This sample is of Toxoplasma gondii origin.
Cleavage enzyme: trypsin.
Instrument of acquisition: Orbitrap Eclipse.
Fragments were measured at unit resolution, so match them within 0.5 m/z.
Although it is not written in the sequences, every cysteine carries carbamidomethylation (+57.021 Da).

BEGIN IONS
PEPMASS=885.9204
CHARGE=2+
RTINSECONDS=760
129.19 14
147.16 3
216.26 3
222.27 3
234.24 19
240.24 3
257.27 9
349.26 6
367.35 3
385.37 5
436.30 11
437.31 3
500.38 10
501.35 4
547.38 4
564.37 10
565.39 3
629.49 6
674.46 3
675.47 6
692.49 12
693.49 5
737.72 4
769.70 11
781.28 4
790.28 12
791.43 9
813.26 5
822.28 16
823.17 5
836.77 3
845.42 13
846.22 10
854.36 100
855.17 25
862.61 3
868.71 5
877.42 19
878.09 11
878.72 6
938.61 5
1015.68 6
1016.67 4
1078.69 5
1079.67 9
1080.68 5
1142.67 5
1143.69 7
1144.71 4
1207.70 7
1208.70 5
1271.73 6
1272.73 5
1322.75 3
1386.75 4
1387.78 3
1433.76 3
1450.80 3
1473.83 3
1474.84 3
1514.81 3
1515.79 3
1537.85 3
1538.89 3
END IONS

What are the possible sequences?
KKQDEGM[Oxidation]FVQQSDSK (99%)

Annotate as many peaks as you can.
y1 = 147.16; y2 = 234.24; y3 = 349.26; y4 = 436.30; y5 = 564.37; y6 = 692.49; y8 = 938.61; y10 = 1142.67; y11 = 1271.73; y12 = 1386.75; y13 = 1514.81; y14++ = 822.28; b2 = 257.27; b3 = 385.37; b4 = 500.38; b5 = 629.49; b9 = 1079.67; b10 = 1207.70; b13 = 1537.85; b13++ = 769.70; y1-H2O = 129.19; y2-H2O = 216.26; y5-NH3 = 547.38; y6-H2O = 674.46; y6-NH3 = 675.47; b2-NH3 = 240.24; b3-H2O = 367.35; y4 13C = 437.31; b4 13C = 501.35; y5 13C = 565.39; y6 13C = 693.49; b9 13C = 1080.68; b10 13C = 1208.70; y11 13C = 1272.73; y12 13C = 1387.78; y13 13C = 1515.79; b13 13C = 1538.89

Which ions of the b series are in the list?
b2, b3, b4, b5, b9, b10 and b13.